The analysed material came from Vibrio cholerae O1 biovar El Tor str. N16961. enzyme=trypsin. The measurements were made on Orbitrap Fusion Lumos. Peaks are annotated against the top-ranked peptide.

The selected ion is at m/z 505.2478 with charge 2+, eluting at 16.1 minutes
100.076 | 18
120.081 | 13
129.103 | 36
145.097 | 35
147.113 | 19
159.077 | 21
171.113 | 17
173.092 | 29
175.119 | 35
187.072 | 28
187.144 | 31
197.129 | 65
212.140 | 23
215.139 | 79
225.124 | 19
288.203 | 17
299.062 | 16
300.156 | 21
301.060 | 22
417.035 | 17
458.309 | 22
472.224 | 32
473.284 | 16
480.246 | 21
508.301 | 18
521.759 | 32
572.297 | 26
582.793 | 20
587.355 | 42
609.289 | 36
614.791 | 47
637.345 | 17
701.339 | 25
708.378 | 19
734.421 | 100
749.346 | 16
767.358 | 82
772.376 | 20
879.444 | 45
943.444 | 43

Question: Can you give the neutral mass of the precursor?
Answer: Using (m/z − 1.00728) × 2, the mass is 1008.481 Da.

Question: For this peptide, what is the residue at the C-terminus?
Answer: K, that is, lysine.

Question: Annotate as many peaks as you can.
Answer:
mz,ion
120.081,imm(F)
129.103,y1-H2O
147.113,y1
215.139,a2
225.124,b2-H2O
300.156,b3
480.246,y4
609.289,y5
749.346,y7-H2O
767.358,y7

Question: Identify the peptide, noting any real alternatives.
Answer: EIGTEDFAK
Probability: 0.99
Looks chimeric with: ATIGEVGNAEHM(+15.99)LR, charge 3, m/z 505.25; its peaks: b2 173.092, y1 175.119, y2 288.203, y4 572.297, y5 701.339, y6 772.376, y8 943.444